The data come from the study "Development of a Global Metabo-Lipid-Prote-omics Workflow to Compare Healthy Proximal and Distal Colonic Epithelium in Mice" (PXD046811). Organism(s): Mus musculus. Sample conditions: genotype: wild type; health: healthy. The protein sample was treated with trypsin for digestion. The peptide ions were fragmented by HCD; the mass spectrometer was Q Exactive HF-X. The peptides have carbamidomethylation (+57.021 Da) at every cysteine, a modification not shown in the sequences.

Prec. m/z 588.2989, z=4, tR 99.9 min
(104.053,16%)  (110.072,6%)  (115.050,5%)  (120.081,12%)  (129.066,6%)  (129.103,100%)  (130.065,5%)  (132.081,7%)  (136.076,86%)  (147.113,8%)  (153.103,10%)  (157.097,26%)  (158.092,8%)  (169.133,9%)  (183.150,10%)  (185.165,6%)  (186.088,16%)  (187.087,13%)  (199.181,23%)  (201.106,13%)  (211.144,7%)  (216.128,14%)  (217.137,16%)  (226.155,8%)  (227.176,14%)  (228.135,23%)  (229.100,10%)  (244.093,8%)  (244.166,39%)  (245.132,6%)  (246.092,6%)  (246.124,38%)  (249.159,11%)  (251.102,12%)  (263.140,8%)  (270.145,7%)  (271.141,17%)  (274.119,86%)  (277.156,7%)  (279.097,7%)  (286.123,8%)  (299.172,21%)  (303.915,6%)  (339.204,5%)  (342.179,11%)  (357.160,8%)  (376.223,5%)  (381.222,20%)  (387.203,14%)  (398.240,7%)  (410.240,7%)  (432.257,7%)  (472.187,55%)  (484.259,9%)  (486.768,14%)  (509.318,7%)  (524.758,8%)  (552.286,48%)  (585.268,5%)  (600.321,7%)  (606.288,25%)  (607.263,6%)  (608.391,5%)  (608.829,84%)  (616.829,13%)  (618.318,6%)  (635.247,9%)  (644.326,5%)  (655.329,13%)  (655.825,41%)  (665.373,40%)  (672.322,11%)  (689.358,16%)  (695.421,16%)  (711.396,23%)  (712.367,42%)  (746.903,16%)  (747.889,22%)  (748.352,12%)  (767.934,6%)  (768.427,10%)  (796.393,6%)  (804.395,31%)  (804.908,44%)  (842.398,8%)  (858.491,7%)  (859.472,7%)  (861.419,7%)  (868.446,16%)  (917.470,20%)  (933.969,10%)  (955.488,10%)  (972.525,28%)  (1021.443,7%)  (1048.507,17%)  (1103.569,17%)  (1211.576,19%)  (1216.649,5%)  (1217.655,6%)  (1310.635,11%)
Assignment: SWLPMGADYIIMNYSVKHPK - 99%
Modifications: none | Precursor error: +0.6 ppm | Matched intensity: 61% | Backbone bonds with an ion: 17 of 19 | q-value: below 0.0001 | Protein match: START domain-containing protein 10 (Stard10, Q9JMD3) | Protein positions: 135-154 | Taxon: Mus musculus
Annotation: 147.113 y1; 244.166 y2; 381.222 y3; 509.318 y4; 608.391 y5; 695.421 y6; 858.491 y7; 972.525 y8; 486.768 y8 2+; 1103.569 y9; 552.286 y9 2+; 1216.649 y10; 608.829 y10 2+; 665.373 y11 2+; 746.903 y12 2+; 868.446 y15 2+; 933.969 y16 2+; 655.329 y17 3+; 274.119 b2; 387.203 b3; 484.259 b4; 672.322 b6; 1021.443 b9; 129.103 y1-H2O; 226.155 y2-H2O; 600.321 y10-NH3 2+; 246.124 a2; 644.326 a6; 129.066 internal-GA; 183.150 internal-LP-CO; 199.181 internal-II-CO; 201.106 internal-PM-CO; 211.144 internal-LP; 217.137 internal-IM-CO; 227.176 internal-II; 229.100 internal-PM; 244.093 internal-GAD; 245.132 internal-IM; 246.092 internal-MN; 249.159 internal-YI-CO; 251.102 internal-YS; 277.156 internal-YI; 279.097 internal-DY; 286.123 internal-PMG; 357.160 internal-PMGA; 472.187 internal-PMGAD; 635.247 internal-PMGADY; 104.053 Imm-M; 110.072 Imm-H; 136.076 Imm-Y; 1217.655 y10 13C
Probably mixed in: GVNAIVYMIDAADREK (3+, m/z 588.97): 157.097 b2; 271.141 b3; 342.179 b4; 432.257 y3; 618.318 y5; 689.358 y6; 917.470 y8; 1048.507 y9; 1211.576 y10; 1310.635 y11